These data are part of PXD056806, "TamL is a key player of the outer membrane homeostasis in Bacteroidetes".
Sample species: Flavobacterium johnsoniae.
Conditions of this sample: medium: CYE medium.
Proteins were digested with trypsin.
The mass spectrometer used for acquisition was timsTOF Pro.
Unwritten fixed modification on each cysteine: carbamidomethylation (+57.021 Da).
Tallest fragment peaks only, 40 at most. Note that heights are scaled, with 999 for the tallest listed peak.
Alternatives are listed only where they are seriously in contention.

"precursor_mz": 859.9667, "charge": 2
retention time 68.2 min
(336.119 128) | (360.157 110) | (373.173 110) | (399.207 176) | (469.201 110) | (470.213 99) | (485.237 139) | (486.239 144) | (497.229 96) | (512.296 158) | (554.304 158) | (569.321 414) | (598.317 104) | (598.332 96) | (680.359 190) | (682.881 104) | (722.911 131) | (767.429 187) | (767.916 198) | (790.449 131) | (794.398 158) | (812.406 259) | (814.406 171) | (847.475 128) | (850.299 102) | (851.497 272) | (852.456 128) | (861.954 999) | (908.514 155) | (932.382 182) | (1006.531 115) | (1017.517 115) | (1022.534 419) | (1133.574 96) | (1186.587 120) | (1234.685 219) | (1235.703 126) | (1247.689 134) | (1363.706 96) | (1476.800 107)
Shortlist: {"ANGLEIVDGPLAGLHSR": 0.99}
Mods: none
Molecular formula: C74H123N23O24
Intensity explained: 38%
Bonds covered: 10 of 16
Source protein: Thiol peroxidase (tpx, A0A1M7CG98)
Taxon: Flavobacterium johnsoniae
Measured neutral mass: 1717.919 Da
Residues the ladder does not order: A1-N2, G9-A12, H15-R17
Peaks accounted for:
399.207 → y3
485.237 → b5
512.296 → y4
569.321 → y5
598.317 → b6
680.359 → b7-NH3
767.429 → y15++
794.398 → b8-H2O
812.406 → b8
1022.534 → y10
1133.574 → b12-NH3
1234.685 → y12
1363.706 → y13
1476.800 → y14